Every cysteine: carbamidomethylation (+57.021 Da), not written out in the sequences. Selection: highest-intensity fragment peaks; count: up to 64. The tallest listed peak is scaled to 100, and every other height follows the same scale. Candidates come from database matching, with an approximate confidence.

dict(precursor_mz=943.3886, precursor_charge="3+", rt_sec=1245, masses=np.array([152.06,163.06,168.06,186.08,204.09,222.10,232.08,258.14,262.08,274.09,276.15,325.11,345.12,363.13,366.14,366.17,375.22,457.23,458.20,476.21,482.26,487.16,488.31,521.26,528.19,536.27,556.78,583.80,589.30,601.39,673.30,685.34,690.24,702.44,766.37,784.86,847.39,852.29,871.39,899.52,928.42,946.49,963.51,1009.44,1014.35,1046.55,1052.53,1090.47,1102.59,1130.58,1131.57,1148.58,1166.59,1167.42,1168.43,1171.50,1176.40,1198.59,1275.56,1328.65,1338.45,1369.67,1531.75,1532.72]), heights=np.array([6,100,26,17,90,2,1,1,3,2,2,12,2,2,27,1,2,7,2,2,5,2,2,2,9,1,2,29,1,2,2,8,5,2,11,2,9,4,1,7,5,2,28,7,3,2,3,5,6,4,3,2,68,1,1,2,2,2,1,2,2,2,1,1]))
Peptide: N[Glycan:HexNAc2Hex9]M[Oxidation]TLLVEK
Confidence in the match: probable
Lower-ranked matches: nothing close
Modified residues: an N-glycan of composition HexNAc2Hex9 on N1 and oxidation on M2; Calculated mass: 2827.1448 Da; Precursor error: -0.3 ppm; Bonds covered: 5 of 7; Order taken from the database: N1-M2, E7-K8
Identified fragments:
oxonium HexNAc-2H2O	168.06
oxonium HexNAc-H2O	186.08
oxonium HexNAc	204.09
y2-H2O	258.14
b2	262.08
y2	276.15
b3-H2O	345.12
b3	363.13
oxonium HexHexNAc	366.14
y3	375.22
Y2^3	457.23
b4-H2O	458.20
b4	476.21
Y0^2	482.26
y4	488.31
oxonium Hex2HexNAc	528.19
Y1^2	583.80
b5	589.30
y5	601.39
Y2^2	685.34
y6	702.44
Y3^2	766.37
Y4^2	847.39
Y5^2	928.42
Y0	963.51
Y1	1166.59
Y2	1369.67

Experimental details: Proteins were subjected to digestion with trypsin. Tandem mass spectra were obtained by HCD.